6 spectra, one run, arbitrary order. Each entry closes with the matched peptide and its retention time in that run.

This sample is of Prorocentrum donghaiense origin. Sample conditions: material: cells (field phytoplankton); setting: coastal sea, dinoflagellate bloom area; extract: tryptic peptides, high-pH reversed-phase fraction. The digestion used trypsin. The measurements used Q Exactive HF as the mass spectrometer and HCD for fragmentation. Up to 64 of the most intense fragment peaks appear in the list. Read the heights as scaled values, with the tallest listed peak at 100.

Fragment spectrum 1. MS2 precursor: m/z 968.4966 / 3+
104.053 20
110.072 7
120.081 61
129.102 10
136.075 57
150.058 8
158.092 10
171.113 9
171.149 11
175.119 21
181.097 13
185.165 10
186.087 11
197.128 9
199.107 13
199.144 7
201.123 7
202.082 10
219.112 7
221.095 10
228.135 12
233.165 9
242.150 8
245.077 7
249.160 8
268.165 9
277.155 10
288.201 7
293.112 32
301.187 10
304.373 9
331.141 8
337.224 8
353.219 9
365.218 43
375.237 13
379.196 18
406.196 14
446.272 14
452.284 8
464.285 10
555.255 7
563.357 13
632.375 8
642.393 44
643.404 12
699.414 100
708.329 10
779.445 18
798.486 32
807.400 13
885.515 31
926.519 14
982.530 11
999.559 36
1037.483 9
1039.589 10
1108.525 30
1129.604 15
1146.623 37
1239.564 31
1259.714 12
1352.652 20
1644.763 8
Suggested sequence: VGDLHADVTEAMLYEIFNSVGPVASIR 99%
Annotated peaks: 175.12 y(1) | 288.20 y(2) | 375.24 y(3) | 446.27 y(4) | 642.39 y(6) | 699.41 y(7) | 798.49 y(8) | 885.52 y(9) | 999.56 y(10) | 1146.62 y(11) | 1259.71 y(12) | 708.33 b(7) | 807.40 b(8) | 1037.48 b(10) | 1108.53 b(11) | 1239.56 b(12) | 1352.65 b(13) | 1644.76 b(15) | 158.09 y(1)-NH3 | 982.53 y(10)-NH3 | 1129.60 y(11)-NH3 | 129.10 a(2) | 171.11 internal VA | 197.13 internal PV | 201.12 internal VT | 202.08 internal NS | 249.16 internal LY-CO | 268.17 internal PVA | 277.16 internal LY | 293.11 internal YE | 353.22 internal VGPV | 406.20 internal LYE | 104.05 imm M | 110.07 imm H | 120.08 imm F | 136.08 imm Y
Elution time: 56.5 minutes

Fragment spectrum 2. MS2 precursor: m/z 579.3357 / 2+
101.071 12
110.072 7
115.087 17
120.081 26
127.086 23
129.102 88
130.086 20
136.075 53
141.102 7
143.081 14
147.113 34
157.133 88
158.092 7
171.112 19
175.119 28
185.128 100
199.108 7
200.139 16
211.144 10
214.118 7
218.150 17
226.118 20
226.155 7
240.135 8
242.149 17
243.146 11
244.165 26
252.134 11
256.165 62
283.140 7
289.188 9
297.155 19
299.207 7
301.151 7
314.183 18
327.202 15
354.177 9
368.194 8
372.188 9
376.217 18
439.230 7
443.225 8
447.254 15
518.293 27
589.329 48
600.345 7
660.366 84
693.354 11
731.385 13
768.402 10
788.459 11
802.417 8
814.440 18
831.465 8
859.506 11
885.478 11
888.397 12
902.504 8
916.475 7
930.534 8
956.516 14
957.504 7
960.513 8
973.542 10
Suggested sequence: ALAAK[+43.0058]AAAASAAK 90%
Annotated peaks: 147.11 y(1) | 218.15 y(2) | 289.19 y(3) | 376.22 y(4) | 447.25 y(5) | 518.29 y(6) | 589.33 y(7) | 660.37 y(8) | 831.47 y(9) | 902.50 y(10) | 973.54 y(11) | 185.13 b(2) | 256.17 b(3) | 327.20 b(4) | 129.10 y(1)-H2O | 130.09 y(1)-NH3 | 200.14 y(2)-H2O | 814.44 y(9)-NH3 | 885.48 y(10)-NH3 | 956.52 y(11)-NH3 | 157.13 a(2) | 299.21 a(4) | 115.09 internal AA-CO | 143.08 internal AA | 214.12 internal AAA | 243.15 internal AK[+43.0058] | 301.15 internal AAAS | 314.18 internal AAK[+43.0058]
Elution time: 23.0 minutes

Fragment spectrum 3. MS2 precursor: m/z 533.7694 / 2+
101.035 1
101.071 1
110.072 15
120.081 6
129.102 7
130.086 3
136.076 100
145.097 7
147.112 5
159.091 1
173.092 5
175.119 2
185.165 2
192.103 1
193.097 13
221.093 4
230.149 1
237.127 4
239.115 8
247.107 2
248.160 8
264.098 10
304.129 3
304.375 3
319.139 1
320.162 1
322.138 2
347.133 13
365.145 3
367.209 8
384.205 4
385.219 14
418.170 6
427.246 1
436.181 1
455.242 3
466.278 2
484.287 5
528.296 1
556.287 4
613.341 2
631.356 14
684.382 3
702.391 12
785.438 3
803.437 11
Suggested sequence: [+43.0058]-GYTAFVHTK 90%
Annotated peaks: 147.11 y(1) | 248.16 y(2) | 385.22 y(3) | 484.29 y(4) | 631.36 y(5) | 702.39 y(6) | 803.44 y(7) | 101.04 b(1) | 264.10 b(2) | 365.15 b(3) | 436.18 b(4) | 129.10 y(1)-H2O | 130.09 y(1)-NH3 | 230.15 y(2)-H2O | 367.21 y(3)-H2O | 466.28 y(4)-H2O | 613.34 y(5)-H2O | 684.38 y(6)-H2O | 347.13 b(3)-H2O | 418.17 b(4)-H2O | 145.10 internal TA-CO | 173.09 internal TA | 239.12 internal HT | 320.16 internal TAF | 384.21 internal FVH | 455.24 internal AFVH | 110.07 imm H | 120.08 imm F | 136.08 imm Y
Elution time: 31.6 minutes

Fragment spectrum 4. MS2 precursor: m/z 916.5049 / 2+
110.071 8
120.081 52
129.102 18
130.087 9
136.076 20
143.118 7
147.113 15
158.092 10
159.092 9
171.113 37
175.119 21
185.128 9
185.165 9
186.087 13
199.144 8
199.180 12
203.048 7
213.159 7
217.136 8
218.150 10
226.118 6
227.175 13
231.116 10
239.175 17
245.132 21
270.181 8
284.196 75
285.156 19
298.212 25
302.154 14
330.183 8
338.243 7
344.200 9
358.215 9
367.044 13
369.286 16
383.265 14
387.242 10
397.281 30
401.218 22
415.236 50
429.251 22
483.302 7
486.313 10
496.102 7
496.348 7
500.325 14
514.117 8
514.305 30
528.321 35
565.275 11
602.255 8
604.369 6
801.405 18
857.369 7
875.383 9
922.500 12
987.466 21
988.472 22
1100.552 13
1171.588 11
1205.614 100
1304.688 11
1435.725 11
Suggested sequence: VALIMVPADGNFTTAIAK 99%
Annotated peaks: 147.11 y(1) | 218.15 y(2) | 604.37 y(6) | 922.50 y(9) | 1205.61 y(12) | 1304.69 y(13) | 1435.73 y(14) | 171.11 b(2) | 284.20 b(3) | 397.28 b(4) | 528.32 b(5) | 129.10 y(1)-H2O | 130.09 y(1)-NH3 | 143.12 a(2) | 369.29 a(4) | 500.33 a(5) | 298.21 internal ALI | 344.20 internal IMV | 358.22 internal LIM | 429.25 internal ALIM | 602.26 internal PADGNF | 120.08 imm F
Elution time: 48.4 minutes

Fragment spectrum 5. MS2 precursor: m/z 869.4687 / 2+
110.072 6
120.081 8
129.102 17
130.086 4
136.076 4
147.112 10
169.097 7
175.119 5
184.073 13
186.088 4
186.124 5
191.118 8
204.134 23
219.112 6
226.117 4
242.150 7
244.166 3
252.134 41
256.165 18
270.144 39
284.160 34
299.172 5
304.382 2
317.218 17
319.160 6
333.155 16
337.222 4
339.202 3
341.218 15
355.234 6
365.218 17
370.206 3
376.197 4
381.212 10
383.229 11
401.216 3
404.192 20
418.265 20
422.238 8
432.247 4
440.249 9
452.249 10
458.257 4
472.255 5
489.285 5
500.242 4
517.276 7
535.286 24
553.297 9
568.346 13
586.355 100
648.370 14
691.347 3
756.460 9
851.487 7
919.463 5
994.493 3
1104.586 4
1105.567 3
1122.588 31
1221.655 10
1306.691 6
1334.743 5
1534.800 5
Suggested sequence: AFNALVPRPPQDIDGK 99%
Annotated peaks: 147.11 y(1) | 204.13 y(2) | 319.16 y(3) | 432.25 y(4) | 1122.59 y(10) | 1221.66 y(11) | 1334.74 y(12) | 219.11 b(2) | 333.16 b(3) | 404.19 b(4) | 517.28 b(5) | 1306.69 b(12) | 1534.80 b(14) | 129.10 y(1)-H2O | 130.09 y(1)-NH3 | 186.12 y(2)-H2O | 1104.59 y(10)-H2O | 1105.57 y(10)-NH3 | 851.49 b(8)-H2O | 191.12 a(2) | 376.20 a(4) | 299.17 internal NAL | 691.35 internal PRPPQD | 120.08 imm F
Elution time: 33.8 minutes

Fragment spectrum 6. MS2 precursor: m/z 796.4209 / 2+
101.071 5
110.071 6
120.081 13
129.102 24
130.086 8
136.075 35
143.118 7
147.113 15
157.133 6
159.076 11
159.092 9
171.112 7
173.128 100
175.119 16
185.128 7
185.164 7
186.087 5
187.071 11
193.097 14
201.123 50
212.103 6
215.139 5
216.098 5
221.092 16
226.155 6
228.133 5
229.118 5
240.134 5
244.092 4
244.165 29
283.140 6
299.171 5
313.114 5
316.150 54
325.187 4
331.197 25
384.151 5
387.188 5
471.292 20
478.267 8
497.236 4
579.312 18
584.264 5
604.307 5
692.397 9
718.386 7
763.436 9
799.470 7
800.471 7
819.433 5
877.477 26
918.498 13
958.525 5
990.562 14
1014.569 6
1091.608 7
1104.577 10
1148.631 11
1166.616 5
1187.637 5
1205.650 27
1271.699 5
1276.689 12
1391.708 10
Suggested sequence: SLDAGGTINALTFSPK 99%
Annotated peaks: 147.11 y(1) | 244.17 y(2) | 331.20 y(3) | 478.27 y(4) | 579.31 y(5) | 692.40 y(6) | 763.44 y(7) | 877.48 y(8) | 990.56 y(9) | 1091.61 y(10) | 1148.63 y(11) | 1205.65 y(12) | 1276.69 y(13) | 1391.71 y(14) | 201.12 b(2) | 316.15 b(3) | 387.19 b(4) | 129.10 y(1)-H2O | 130.09 y(1)-NH3 | 226.16 y(2)-H2O | 1187.64 y(12)-H2O | 584.26 b(7)-H2O | 173.13 a(2) | 157.13 internal AL-CO | 159.08 internal GT | 185.13 internal AL | 186.09 internal NA | 187.07 internal DA | 215.14 internal TI | 216.10 internal GGT | 228.13 internal IN | 229.12 internal LD | 244.09 internal DAG | 299.17 internal INA | 120.08 imm F
Elution time: 40.9 minutes